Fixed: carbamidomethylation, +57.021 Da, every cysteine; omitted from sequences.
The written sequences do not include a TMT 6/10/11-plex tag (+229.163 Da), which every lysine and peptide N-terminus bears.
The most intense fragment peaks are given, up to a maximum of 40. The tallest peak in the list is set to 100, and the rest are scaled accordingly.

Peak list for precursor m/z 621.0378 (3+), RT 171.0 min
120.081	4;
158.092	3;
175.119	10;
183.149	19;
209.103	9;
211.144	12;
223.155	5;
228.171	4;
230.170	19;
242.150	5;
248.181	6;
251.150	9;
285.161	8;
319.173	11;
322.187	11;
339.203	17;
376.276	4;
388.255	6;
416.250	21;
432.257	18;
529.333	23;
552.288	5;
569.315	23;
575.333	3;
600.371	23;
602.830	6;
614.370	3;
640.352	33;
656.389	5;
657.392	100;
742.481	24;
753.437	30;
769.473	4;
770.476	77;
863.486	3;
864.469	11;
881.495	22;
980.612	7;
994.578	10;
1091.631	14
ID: WLAGLPLQLAHLGSR
Probability: 99%
Lower-ranked matches: none in contention
Modifications: only the fixed ones
Elemental formula: C84[13C]4H142N23[15N]O20
Calculated mass: 1860.0937 Da
Error: -1.1 ppm
Bond coverage: 13 of 14
Stretches of unproven order: G13-S14
Fragment assignments:
158.092	y1-17
175.119	y1
183.149	int. LP-28
209.103	int. AH
211.144	int. LP
223.155	int. HL-28
230.170	tag ion
242.150	int. LQ
251.150	int. HL
285.161	y5^2
319.173	y3
322.187	int. LAH
339.203	int. PLQ
388.255	a1
416.250	b1
432.257	y4
529.333	b2
552.288	y5-17
569.315	y5
600.371	b3
640.352	y6
657.392	b4
742.481	a5
753.437	y7
770.476	b5
863.486	y8-18
864.469	y8-17
881.495	y8
980.612	b7
994.578	y9
1091.631	y10

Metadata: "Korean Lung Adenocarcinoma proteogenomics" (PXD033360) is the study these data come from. Derived from Homo sapiens. Protease used: trypsin. Instrument: Q Exactive (fragmentation by HCD).